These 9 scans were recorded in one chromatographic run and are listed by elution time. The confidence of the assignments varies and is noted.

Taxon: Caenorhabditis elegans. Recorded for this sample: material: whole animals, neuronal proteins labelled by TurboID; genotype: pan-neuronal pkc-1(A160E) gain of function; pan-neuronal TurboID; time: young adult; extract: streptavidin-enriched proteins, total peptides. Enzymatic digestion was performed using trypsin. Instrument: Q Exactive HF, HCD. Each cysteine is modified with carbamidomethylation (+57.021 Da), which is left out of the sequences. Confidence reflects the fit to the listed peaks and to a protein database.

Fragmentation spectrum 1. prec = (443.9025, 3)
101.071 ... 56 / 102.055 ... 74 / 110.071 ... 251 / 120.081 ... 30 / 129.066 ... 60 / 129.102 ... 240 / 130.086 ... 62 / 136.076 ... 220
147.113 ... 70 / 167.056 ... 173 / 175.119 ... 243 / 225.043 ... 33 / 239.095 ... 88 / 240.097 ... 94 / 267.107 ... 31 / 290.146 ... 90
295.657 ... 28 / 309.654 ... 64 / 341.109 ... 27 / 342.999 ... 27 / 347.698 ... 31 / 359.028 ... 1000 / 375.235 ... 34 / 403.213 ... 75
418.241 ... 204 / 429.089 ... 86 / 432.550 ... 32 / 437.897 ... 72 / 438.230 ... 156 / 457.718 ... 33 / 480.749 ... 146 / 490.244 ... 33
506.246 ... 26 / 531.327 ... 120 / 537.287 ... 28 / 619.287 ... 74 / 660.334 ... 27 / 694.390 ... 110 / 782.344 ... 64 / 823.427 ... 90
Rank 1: QQLHEYIKDR, probability 0.99
Calculated mass: 1328.6837 Da
Precursor error: +1.5 ppm
Bond coverage: 8 of 9
Assignments: 175.12: y1+, 290.15: y2+, 418.24: y3+, 531.33: y4+, 694.39: y5+, 347.70: y5++, 823.43: y6+, 480.75: y7++, 537.29: y8++, 403.21: y6-H2O++, 240.10: b2-NH3+, 490.24: b4-NH3+, 619.29: b5-NH3+, 309.65: b5-H2O++, 782.34: b6-NH3+, 101.07: a1+, 437.90: prec-H2O+++, 438.23: prec-NH3+++, 267.11: int(HE), 102.06: imm E, 110.07: imm H, 136.08: imm Y

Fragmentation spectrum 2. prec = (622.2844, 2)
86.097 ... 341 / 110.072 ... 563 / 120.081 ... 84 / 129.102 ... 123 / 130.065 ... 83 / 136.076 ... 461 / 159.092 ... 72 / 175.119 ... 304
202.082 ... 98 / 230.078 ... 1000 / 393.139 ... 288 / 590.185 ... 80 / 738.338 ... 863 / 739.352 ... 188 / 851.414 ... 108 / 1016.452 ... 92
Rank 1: DNYLPSTYDR, probability 0.90
Calculated mass: 1242.5517 Da
Precursor error: +2.1 ppm
Bond coverage: 4 of 9
Assignments: 175.12: y1+, 738.34: y6+, 851.41: y7+, 230.08: b2+, 393.14: b3+, 202.08: a2+, 86.10: imm L/I, 136.08: imm Y

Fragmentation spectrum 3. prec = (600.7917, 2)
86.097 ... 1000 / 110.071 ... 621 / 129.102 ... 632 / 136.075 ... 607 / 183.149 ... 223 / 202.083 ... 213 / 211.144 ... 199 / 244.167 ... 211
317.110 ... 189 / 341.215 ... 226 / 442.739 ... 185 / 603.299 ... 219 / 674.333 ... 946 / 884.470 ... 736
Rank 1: SNDPIAQNWR, probability 0.90
Calculated mass: 1199.5683 Da
Precursor error: +0.4 ppm
Bond coverage: 4 of 9
Assignments: 603.30: y4+, 674.33: y5+, 884.47: y7+, 442.74: y7++, 202.08: b2+, 317.11: b3+, 183.15: int(PI-CO), 211.14: int(PI), 86.10: imm L/I

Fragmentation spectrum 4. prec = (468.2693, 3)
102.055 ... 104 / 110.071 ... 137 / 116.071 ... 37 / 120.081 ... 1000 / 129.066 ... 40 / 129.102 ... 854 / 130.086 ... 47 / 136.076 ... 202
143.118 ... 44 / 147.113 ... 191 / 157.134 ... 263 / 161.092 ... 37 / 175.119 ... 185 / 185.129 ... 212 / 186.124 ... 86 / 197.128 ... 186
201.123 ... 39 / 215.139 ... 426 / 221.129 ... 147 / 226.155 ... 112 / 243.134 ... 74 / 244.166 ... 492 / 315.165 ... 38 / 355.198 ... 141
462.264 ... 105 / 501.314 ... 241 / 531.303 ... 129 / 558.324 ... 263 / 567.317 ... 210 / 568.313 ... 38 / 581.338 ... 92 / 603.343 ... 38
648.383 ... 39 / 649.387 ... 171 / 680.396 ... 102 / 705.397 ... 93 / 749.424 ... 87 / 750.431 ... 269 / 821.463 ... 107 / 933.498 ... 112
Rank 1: EIVKDLFGKEPK, probability 0.99
Calculated mass: 1401.7868 Da
Precursor error: -0.5 ppm
Bond coverage: 7 of 11
Assignments: 147.11: y1+, 244.17: y2+, 558.32: y5+, 705.40: y6+, 933.50: y8+, 531.30: y9++, 243.13: b2+, 129.10: y1-H2O+, 130.09: y1-NH3+, 226.16: y2-H2O+, 355.20: y3-H2O+, 567.32: b5-H2O+, 680.40: b6-H2O+, 102.06: a1+, 215.14: a2+, 462.26: prec-H2O+++, 186.12: int(GK), 315.17: int(GKE), 120.08: imm F

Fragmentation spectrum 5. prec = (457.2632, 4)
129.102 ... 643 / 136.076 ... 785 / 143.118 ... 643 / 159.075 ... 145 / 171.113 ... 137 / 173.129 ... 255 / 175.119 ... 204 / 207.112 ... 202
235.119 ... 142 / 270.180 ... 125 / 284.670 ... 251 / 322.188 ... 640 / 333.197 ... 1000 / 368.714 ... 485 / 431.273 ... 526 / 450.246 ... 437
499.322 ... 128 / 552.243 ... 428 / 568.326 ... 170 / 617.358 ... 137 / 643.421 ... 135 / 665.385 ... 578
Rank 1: GLKVTLDSLYAPHAGKR, probability 0.99
Calculated mass: 1825.0210 Da
Precursor error: +1.5 ppm
Bond coverage: 8 of 16
Assignments: 175.12: y1+, 431.27: y4+, 284.67: y5++, 665.39: y6+, 333.20: y6++, 368.71: y7++, 450.25: y8++, 171.11: b2+, 499.32: b5+, 143.12: a2+, 235.12: int(PH), 136.08: imm Y

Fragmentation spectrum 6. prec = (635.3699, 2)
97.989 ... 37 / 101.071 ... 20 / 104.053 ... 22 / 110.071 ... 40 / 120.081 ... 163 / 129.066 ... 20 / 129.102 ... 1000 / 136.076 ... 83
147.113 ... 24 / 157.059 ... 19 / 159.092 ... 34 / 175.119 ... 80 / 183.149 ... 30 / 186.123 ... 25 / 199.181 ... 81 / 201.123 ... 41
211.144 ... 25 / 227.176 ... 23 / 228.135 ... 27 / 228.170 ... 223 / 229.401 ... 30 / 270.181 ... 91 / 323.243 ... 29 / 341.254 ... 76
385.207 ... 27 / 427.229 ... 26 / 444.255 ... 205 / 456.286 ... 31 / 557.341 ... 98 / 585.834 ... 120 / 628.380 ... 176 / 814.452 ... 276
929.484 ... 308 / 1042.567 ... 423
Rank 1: VKLDWALPTAR, probability 0.99
Calculated mass: 1268.7241 Da
Precursor error: +0.9 ppm
Bond coverage: 8 of 10
Assignments: 175.12: y1+, 444.26: y4+, 557.34: y5+, 628.38: y6+, 814.45: y7+, 929.48: y8+, 1042.57: y9+, 585.83: y10++, 228.17: b2+, 341.25: b3+, 456.29: b4+, 427.23: y4-NH3+, 211.14: b2-NH3+, 323.24: b3-H2O+, 159.09: imm W

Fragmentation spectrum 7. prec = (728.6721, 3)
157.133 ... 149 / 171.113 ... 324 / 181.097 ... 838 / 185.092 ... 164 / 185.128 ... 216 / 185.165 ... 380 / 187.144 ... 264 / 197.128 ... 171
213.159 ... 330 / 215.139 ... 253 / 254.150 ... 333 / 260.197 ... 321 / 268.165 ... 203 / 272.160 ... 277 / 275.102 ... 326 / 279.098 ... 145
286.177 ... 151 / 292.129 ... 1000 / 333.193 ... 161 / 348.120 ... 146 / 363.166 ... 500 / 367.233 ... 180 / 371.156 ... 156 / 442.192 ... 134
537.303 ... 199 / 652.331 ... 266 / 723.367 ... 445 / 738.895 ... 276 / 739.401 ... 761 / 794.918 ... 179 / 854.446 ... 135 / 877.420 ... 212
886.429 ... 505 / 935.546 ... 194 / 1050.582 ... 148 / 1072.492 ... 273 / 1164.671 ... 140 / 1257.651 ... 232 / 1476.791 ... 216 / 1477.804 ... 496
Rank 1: GLTLVAHCMEGEYADNYLK, probability 0.90
Calculated mass: 2183.0027 Da
Precursor error: -3.8 ppm
Bond coverage: 8 of 18
Assignments: 260.20: y2+, 537.30: y4+, 652.33: y5+, 723.37: y6+, 886.43: y7+, 1072.49: y9+, 171.11: b2+, 272.16: b3+, 254.15: b3-H2O+, 367.23: b4-H2O+

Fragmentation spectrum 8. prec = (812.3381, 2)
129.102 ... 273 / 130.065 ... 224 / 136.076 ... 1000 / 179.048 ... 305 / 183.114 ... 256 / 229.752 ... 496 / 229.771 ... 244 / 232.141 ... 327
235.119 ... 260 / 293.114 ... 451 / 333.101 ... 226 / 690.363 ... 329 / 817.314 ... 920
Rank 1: YETQWVPHSWMC, probability 0.90
Calculated mass: 1622.6646 Da
Precursor error: -1.8 ppm
Bond coverage: 3 of 11
Assignments: 179.05: y1+, 817.31: y6+, 293.11: b2+, 235.12: int(PH), 136.08: imm Y

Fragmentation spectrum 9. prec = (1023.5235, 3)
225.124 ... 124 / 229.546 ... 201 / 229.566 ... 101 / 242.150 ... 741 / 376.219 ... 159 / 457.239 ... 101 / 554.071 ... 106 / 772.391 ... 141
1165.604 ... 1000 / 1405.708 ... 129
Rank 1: IQQSDSQFVVLHTSAYVPSLYETVTQK, probability 0.60
Assignments: 376.22: y3+, 1165.60: y10+, 242.15: b2+, 457.24: b4+, 1405.71: y25-NH3++, 225.12: b2-NH3+